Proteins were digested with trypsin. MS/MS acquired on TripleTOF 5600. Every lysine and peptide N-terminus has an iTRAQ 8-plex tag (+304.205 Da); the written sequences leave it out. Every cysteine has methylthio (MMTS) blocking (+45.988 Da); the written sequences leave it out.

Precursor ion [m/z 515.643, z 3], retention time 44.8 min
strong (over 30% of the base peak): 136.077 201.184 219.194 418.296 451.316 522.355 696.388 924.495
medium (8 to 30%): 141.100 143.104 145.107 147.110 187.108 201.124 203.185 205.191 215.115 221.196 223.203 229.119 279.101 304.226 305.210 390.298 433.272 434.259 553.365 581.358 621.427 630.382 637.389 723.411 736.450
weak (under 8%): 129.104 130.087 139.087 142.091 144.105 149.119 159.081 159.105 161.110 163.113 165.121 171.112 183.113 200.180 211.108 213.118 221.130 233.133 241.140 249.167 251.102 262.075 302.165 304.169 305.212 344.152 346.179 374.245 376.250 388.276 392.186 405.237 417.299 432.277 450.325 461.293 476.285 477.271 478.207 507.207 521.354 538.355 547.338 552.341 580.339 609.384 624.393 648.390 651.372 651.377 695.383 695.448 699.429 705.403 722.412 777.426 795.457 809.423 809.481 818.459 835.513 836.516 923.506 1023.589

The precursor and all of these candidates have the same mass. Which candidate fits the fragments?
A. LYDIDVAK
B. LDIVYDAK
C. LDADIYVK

Answer: A

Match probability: 99%
Fragment matches: Imm-Y at 136.08, int(VA) at 171.11, int(DI-28) at 201.12, int(DI) at 229.12, cleaved tag at 305.21, a1 at 390.30, b1 at 418.30, y1 at 451.32, int(YDID) at 507.21, y2 at 522.36, a2 at 553.37, b2 at 581.36, y3 at 621.43, b3 at 696.39, y4 at 736.45, b4 at 809.48, b5 at 924.50